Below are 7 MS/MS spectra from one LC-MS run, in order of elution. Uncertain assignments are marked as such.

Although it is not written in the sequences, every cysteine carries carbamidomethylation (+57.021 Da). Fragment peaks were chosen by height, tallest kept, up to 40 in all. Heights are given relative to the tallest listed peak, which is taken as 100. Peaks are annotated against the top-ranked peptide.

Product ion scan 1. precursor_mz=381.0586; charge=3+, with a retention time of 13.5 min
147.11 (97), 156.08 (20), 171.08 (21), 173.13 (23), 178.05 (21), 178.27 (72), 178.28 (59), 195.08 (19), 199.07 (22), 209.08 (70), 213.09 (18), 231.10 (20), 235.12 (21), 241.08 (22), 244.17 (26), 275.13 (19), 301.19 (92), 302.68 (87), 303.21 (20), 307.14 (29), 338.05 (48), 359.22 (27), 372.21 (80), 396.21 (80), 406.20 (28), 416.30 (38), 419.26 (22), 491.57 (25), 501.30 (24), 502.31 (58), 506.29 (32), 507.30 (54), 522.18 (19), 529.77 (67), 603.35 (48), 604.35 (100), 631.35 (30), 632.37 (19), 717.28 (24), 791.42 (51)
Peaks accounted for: none
Suggested sequence: unassigned

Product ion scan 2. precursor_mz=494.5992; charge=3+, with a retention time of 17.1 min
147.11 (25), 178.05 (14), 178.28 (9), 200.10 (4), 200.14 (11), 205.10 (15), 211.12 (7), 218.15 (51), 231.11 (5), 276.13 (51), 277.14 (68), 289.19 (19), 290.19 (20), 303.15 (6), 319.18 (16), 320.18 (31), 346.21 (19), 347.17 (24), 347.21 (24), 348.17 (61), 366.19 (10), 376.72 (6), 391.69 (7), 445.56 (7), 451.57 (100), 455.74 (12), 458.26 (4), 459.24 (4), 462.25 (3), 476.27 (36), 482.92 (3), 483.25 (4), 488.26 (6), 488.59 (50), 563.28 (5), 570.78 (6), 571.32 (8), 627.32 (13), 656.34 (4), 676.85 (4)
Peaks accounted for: none
Suggested sequence: unassigned

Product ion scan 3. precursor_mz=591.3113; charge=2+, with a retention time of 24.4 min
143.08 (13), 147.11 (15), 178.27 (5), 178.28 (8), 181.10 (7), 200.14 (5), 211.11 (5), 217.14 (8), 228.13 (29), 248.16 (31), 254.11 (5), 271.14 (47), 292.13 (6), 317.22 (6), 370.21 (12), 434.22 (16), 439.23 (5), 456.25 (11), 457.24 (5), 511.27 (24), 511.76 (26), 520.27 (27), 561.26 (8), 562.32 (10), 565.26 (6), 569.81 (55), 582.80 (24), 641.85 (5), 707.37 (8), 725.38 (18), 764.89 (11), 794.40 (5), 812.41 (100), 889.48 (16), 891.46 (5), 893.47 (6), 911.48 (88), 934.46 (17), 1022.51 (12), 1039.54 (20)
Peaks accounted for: none
Suggested sequence: no reliable match

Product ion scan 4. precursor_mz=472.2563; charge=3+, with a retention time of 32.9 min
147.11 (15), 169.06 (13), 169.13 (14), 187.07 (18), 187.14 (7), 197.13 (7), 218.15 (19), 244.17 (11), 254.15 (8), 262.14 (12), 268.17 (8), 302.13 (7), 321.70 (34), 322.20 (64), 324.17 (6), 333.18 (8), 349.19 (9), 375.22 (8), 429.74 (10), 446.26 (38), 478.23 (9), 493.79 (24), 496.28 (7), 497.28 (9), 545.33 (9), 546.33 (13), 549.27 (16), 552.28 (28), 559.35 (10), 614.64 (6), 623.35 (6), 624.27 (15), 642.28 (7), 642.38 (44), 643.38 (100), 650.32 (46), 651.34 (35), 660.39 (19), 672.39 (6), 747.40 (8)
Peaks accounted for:
- y(1), 147.11
- b(2)-H2O, 169.06
- b(2), 187.07
- y(2), 218.15
- y(6)-H2O 2+, 321.70
- y(3), 333.18
- y(4), 446.26
- y(5), 559.35
- b(6)-H2O, 624.27
- b(6), 642.28
- y(6)-H2O, 642.38
- y(6), 660.39
Suggested sequence: EGPRDSITLLDAK
Chance of being right: 98%
Probable co-eluting peptide: VSHIDVITAEMAK (3+, m/z 471.92): b(3) 324.17, y(3) 349.19, y(4) 478.23, y(5) 549.27, b(5) 552.28, y(6) 650.32, b(6) 651.34

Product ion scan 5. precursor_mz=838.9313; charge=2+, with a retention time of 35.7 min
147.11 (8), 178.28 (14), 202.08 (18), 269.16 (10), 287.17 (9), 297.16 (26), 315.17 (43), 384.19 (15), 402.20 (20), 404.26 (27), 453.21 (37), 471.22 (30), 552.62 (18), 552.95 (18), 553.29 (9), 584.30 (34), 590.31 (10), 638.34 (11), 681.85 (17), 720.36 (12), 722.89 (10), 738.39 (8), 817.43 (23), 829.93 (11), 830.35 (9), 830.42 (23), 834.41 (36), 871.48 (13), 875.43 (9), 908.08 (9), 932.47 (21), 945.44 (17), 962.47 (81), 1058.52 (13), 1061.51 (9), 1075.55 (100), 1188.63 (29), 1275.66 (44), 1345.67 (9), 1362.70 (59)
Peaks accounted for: none
Suggested sequence: not identified

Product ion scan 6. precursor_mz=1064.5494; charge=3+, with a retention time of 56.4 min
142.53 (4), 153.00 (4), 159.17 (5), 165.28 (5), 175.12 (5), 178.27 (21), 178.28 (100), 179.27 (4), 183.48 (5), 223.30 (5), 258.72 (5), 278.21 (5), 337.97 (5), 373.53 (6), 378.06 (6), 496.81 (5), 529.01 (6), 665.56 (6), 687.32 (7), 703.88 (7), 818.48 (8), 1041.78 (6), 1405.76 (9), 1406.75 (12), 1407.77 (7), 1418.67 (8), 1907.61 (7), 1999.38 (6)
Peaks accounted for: none
Suggested sequence: unknown

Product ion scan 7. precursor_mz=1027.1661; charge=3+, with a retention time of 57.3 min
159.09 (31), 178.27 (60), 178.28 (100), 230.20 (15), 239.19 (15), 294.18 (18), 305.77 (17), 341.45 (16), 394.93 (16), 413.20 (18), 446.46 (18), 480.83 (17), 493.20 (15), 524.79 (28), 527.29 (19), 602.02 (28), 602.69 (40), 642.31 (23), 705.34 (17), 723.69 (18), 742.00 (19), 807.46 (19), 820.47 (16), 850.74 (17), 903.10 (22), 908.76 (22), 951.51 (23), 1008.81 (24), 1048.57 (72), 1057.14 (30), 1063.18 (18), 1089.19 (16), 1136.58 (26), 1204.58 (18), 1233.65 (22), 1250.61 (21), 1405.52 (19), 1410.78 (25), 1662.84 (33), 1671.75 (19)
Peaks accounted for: none
Suggested sequence: no confident match

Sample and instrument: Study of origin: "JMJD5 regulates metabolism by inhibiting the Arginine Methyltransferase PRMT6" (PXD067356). Organisms in this study: Homo sapiens and Mus musculus. Sample details: genotype: JMJD5 catalytically dead mutant. Protease: trypsin. Mass spectrometer Orbitrap Fusion Lumos, fragmentation HCD.